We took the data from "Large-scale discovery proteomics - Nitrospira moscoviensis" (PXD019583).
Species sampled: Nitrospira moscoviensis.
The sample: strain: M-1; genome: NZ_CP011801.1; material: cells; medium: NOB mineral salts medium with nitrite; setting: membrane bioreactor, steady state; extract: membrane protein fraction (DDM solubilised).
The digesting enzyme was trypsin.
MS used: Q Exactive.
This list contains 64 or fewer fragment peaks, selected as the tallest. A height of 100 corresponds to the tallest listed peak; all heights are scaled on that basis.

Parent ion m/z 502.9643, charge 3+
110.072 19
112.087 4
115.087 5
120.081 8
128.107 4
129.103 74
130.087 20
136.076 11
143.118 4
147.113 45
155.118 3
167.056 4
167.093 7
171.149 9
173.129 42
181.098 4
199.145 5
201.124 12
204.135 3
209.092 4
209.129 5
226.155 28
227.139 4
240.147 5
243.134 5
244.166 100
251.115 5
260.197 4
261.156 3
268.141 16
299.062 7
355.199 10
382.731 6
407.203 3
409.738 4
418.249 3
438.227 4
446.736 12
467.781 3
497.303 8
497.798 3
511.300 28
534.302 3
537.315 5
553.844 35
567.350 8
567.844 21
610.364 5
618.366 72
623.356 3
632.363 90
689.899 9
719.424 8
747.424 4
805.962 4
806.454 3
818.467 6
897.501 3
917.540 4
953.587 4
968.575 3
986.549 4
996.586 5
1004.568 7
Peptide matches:
#1 (-17.03)-QRVGLARAVSIEPK, high, 99%
Chemical formula: C66H115N21O19; Monoisotopic mass: 1505.8678 Da; Intensity explained: 65%; Bonds covered: 9 of 13; Species: Nitrospira moscoviensis
Fragment ions: 147.113 -> y1+; 244.166 -> y2+; 268.141 -> b2+; 537.315 -> b5+; 382.731 -> b7++; 418.249 -> b8++; 467.781 -> b9++; 511.300 -> b10++; 567.844 -> b11++; 632.363 -> b12++; 129.103 -> y1-H2O+; 130.087 -> y1-NH3+; 226.155 -> y2-H2O+; 227.139 -> y2-NH3+; 355.199 -> y3-H2O+; 251.115 -> b2-NH3+; 407.203 -> b4-NH3+; 747.424 -> b7-NH3+; 818.467 -> b8-NH3+; 409.738 -> b8-NH3++; 917.540 -> b9-NH3+; 1004.568 -> b10-NH3+; 623.356 -> b12-H2O++; 240.147 -> a2+; 173.129 -> internal SI-CO; 201.124 -> internal SI; 243.134 -> internal IE; 112.087 -> imm(R-NH3)